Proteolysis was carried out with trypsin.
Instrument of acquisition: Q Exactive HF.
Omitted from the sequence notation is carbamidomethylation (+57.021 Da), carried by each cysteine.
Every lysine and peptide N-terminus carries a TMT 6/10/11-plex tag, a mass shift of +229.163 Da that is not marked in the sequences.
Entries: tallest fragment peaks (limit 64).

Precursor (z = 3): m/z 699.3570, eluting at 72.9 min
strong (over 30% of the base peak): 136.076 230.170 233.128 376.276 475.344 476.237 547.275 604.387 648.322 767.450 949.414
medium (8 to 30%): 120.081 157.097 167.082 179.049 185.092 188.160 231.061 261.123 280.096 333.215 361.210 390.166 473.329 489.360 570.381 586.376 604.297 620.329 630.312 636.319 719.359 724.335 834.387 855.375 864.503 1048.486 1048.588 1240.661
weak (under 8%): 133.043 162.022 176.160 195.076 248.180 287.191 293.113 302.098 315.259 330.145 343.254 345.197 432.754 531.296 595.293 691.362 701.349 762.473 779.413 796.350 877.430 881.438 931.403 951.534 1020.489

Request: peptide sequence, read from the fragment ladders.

In neutral form, the 3+ precursor at m/z 699.3570 has a mass of 2095.049 Da.

Starting from water plus a proton (19.018), the y series reads from the C-terminus:
y1 376.276: +357.258 = K(+229.16)
y2 475.344: +99.068 = V
y3 604.387: +129.043 = E
y4 767.450: +163.063 = Y
y5 864.503: +97.053 = P
y6 951.534: +87.031 = S
y7 1048.588: +97.054 = P
Whole peptide (MH+) minus the last y ion: 1047.47 = a stretch of undetermined residues

b series read N-terminus first; origin at a proton (1.007):
b1 361.210: +360.203 = M with the terminal +229.16
b2 476.237: +115.027 = D
b3 547.275: +71.038 = A
b4 648.322: +101.047 = T
b5 719.359: +71.037 = A
b6 834.387: +115.028 = perhaps D
b7 949.414: +115.027 = D
b8 1048.486: +99.072 = V

Sequence with mass gaps: MDATA[115.028]DVPSPYEVK.

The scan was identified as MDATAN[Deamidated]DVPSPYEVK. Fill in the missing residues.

N[Deamidated] weighs 115.027, for the gap of 115.028.
Its calculated mass is 2095.055 Da, and the precursor gives 2095.049.

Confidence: 99%
Peaks accounted for:
376.276	y1+
230.170	tag ion
949.414	b7+
475.344	y2+
476.237	b2+
604.387	y3+
233.128	int. PY-CO
648.322	b4+
767.450	y4+
136.076	immonium Y
547.275	b3+
864.503	y5+
719.359	b5+
157.097	int. PS-CO
390.166	int. PYE
630.312	b4-H2O+
834.387	b6+
261.123	int. PY
167.082	int. PS-H2O
361.210	b1+
586.376	y3-H2O+
185.092	int. PS
620.329	a4+
1048.588	y7+
231.061	int. N[Deamidated]D
333.215	a1+
1048.486	b8+
432.754	y5++
931.403	b7-H2O+
302.098	int. AN[Deamidated]D
951.534	y6+
293.113	int. YE
1020.489	a8+
691.362	a5+
701.349	b5-H2O+